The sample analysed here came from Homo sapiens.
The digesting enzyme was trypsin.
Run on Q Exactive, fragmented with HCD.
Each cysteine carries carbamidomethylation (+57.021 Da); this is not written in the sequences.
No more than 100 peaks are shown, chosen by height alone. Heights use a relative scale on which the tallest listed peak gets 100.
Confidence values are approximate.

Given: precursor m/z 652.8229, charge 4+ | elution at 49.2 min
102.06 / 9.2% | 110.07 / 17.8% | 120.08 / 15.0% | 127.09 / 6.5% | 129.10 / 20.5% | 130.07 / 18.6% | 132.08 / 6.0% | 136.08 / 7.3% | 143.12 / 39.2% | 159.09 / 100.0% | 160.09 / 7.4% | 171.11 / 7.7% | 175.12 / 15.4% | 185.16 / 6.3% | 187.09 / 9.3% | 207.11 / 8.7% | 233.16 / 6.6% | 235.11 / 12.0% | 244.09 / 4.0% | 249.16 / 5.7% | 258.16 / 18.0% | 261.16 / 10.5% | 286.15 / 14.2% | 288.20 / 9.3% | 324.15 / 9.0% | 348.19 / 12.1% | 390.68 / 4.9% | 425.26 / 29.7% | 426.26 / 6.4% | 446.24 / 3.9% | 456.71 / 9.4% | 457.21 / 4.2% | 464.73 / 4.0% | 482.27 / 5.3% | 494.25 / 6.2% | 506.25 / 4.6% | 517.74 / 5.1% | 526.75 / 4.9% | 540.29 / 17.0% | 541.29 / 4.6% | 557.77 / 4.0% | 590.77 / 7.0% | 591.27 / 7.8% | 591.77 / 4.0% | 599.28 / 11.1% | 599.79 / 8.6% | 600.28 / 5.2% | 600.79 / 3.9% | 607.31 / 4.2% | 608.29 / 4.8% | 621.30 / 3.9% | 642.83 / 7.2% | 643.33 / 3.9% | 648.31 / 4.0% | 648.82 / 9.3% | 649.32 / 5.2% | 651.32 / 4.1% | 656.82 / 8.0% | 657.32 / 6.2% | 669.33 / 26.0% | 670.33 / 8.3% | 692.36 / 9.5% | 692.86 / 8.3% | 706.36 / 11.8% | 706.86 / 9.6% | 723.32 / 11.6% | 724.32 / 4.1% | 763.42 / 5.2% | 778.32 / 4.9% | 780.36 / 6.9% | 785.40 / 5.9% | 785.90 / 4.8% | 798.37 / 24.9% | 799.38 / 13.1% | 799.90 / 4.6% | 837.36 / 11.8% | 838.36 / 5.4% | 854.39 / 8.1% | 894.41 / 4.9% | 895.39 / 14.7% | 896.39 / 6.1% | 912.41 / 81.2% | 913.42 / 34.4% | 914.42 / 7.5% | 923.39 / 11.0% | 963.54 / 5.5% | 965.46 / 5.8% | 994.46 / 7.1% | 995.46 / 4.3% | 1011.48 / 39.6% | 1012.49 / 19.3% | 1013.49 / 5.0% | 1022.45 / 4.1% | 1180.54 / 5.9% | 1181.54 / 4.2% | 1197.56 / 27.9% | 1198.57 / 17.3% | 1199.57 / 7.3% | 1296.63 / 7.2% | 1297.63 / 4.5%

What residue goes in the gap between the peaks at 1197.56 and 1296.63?
The separation is 99.07, consistent with valine (V) at residue mass 99.07.

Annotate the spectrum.
175.12 is y1 +R, 288.20 is y2 +L, 425.26 is y3 +H, 540.29 is y4 +D, 669.33 is y5 +E, 798.37 is y6 +E, 912.41 is y7 +N, 456.71 is y7++, 1011.48 is y8 +V, 506.25 is y8++, 1197.56 is y9 +W, 599.28 is y9++, 1296.63 is y10 +V, 648.82 is y10++, 171.11 is b2 +GI, 494.25 is b4 +WH, 608.29 is b5 +N, 723.32 is b6 +D, 837.36 is b7 +N, 965.46 is b8 +K, 526.75 is b9++ +S, 656.82 is b11++ +FL, 706.36 is b12++ +V, 780.36 is y6-H2O, 390.68 is y6-H2O++, 894.41 is y7-H2O, 895.39 is y7-NH3, 994.46 is y8-NH3, 1180.54 is y9-NH3, 590.77 is y9-NH3++, 591.27 is b5-NH3, 517.74 is b9-H2O++, 143.12 is a2, 648.31 is parent-H2O++++, 207.11 is SF-CO internal, 233.16 is FL-CO internal, 235.11 is SF internal, 244.09 is NE internal, 258.16 is VW-CO internal, 261.16 is FL internal, 286.15 is VW internal, 324.15 is WH internal, 348.19 is SFL internal, 102.06 is E immonium, 110.07 is H immonium, 120.08 is F immonium, 159.09 is W immonium, 160.09 is W immonium isotope, 426.26 is y3 isotope, 457.21 is y7++ isotope, 541.29 is y4 isotope, 599.79 is y9++ isotope, 649.32 is y10++ isotope, 657.32 is b11++ isotope, 670.33 is y5 isotope, 706.86 is b12++ isotope, 724.32 is b6 isotope, 799.38 is y6 isotope, 838.36 is b7 isotope, 896.39 is y7-NH3 isotope, 913.42 is y7 isotope, 914.42 is y7 2nd isotope, 995.46 is y8-NH3 isotope, 1012.49 is y8 isotope, 1013.49 is y8 2nd isotope, 1181.54 is y9-NH3 isotope, 1198.57 is y9 isotope, 1199.57 is y9 2nd isotope, 1297.63 is y10 isotope

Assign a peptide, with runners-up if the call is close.
1) GIWHNDNKSFLVWVNEEDHLR 0.99

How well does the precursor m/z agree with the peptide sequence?
Theoretical m/z = 652.8227, thus error = +0.2 ppm.

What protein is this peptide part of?
Creatine kinase M-type (CKM, P06732), residues 216 to 236.